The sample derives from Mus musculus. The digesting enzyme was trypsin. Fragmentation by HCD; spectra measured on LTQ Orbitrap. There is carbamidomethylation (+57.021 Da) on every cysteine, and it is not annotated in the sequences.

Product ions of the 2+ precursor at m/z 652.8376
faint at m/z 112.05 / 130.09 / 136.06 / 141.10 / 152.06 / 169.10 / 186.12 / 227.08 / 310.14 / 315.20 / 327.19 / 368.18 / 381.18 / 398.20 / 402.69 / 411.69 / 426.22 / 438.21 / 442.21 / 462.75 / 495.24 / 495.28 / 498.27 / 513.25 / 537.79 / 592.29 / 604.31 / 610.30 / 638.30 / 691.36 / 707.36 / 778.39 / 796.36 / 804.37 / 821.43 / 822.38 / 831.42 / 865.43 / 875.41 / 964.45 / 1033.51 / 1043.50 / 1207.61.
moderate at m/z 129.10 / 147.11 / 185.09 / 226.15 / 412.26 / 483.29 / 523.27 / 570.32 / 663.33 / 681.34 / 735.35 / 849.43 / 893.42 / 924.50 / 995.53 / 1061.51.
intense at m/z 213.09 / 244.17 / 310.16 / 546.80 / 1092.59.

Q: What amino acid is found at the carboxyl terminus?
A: Residue: lysine (K).

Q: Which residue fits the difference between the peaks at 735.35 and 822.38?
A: The spacing of 87.03 matches serine (S), whose residue mass is 87.03.

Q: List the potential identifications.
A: PDPAK[Biotin]SAPAPK - 0.90

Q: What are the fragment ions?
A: 129.10 [y1-H2O], 130.09 [y1-NH3], 141.10 [int PA-CO], 147.11 [y1], 169.10 [int PA], 185.09 [a2], 213.09 [b2], 226.15 [y2-H2O], 244.17 [y2], 310.14 [b3], 315.20 [y3], 368.18 [b5(2+)], 381.18 [b4], 402.69 [b6-H2O(2+)], 411.69 [b6(2+)], 412.26 [y4], 426.22 [int AK[Biotin]], 438.21 [b7-H2O(2+)], 442.21 [int K[Biotin]S], 462.75 [y7(2+)], 483.29 [y5], 495.24 [int AK[Biotin]S-H2O], 498.27 [y8(2+)], 513.25 [int AK[Biotin]S], 523.27 [int PAK[Biotin]], 537.79 [y9-H2O(2+)], 546.80 [y9(2+)], 570.32 [y6], 604.31 [y10(2+)], 610.30 [int PAK[Biotin]S], 638.30 [int DPAK[Biotin]], 681.34 [int PAK[Biotin]SA], 735.35 [b5], 778.39 [int PAK[Biotin]SAP], 804.37 [b6-H2O], 822.38 [b6], 865.43 [a7], 875.41 [b7-H2O], 893.42 [b7], 924.50 [y7], 995.53 [y8], 1033.51 [a9], 1043.50 [b9-H2O], 1061.51 [b9], 1092.59 [y9], 1207.61 [y10]

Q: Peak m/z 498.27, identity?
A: That peak, m/z 498.27, is y8(2+): the last 8 residues (AKSAPAPK), charge 2+.

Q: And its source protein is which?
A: Histone H2B type 2-B (H2bc18, Q64525), residues 2 to 12; number of other genes with the same peptide: 1.